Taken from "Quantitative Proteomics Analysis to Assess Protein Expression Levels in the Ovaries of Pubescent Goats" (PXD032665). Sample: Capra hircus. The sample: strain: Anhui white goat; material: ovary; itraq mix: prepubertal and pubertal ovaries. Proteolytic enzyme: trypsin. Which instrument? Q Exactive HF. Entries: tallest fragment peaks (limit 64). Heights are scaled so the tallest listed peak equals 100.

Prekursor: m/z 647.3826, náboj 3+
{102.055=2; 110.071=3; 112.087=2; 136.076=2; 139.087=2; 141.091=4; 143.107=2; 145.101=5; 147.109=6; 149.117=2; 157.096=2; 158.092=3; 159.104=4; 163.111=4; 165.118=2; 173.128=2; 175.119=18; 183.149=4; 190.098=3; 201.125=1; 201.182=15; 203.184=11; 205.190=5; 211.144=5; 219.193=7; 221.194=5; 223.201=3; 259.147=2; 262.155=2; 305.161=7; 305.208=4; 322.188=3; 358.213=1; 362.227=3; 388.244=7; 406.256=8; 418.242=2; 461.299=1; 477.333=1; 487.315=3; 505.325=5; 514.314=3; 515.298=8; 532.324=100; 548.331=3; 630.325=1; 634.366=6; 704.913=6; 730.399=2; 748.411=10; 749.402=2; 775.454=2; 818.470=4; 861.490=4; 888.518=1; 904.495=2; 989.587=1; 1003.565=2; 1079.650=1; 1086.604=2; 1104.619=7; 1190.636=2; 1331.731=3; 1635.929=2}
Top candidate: [iTRAQ8plex]-TVENIK[iTRAQ8plex]DPLFR 99%
Chemical formula: C74[13C]14H146N22[15N]2O24 | Precursor error: -4.8 ppm | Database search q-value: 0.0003 | Precursor neutral mass: 1939.126 Da
Ion assignments:
y4 532.324
y1 175.119
b4 748.411
y4-NH3 515.298
b1 406.256
y2-NH3 305.161
b7++ 704.913
b3 634.366
b2 505.325
internal-PL 211.144
internal-PL-CO 183.149
b5 861.490
y2 322.188
b2-H2O 487.315
y1-NH3 158.092
internal-K[iTRAQ8plex]D 548.331
y4-H2O 514.314
internal-NIK[iTRAQ8plex]D 775.454
immonium E 102.055
immonium R-NH3 112.087
b4-H2O 730.399
y3-NH3 418.242
internal-PLF 358.213
y5-NH3 630.325
y6 1079.650
a2 477.333